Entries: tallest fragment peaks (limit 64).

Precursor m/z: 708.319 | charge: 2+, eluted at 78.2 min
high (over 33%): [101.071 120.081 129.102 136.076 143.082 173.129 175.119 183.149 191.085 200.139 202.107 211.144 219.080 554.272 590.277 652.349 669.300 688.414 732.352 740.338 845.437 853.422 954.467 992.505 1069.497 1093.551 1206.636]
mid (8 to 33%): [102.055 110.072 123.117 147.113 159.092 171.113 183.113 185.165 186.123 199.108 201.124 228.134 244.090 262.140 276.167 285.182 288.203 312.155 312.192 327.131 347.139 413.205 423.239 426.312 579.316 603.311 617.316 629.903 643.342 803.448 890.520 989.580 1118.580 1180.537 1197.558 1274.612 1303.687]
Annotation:
101.071 → imm(Q)
120.081 → imm(F)
175.119 → y1
191.085 → a2
219.080 → b2
276.167 → y2
347.139 → b3
423.239 → y3
554.272 → y4
590.277 → y10-H2O(2+)
669.300 → y5
740.338 → y6
853.422 → y7
954.467 → y8
1069.497 → y9
1180.537 → y10-NH3
1197.558 → y10
Best candidate: SMQDTLADMFTR (confidence 0.99)
Modifications: none
Molecular formula: C58H94N16O21S2
Theoretical neutral mass: 1414.6221 Da
Share of listed intensity explained: 37%
Backbone bonds with an ion: 10 of 11
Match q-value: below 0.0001
Neutral mass: 1414.623 Da
Likely co-fragmented peptide: IPLTFLEGEELR (2+, m/z 708.89): b2 211.144, y2 288.203, y5 603.311, y6 732.352, y7 845.437, y8 992.505, y9 1093.551, y10 1206.636, y11 1303.687

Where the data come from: Digested with trypsin. Note that the data were acquired on Q Exactive HF-X with HCD fragmentation.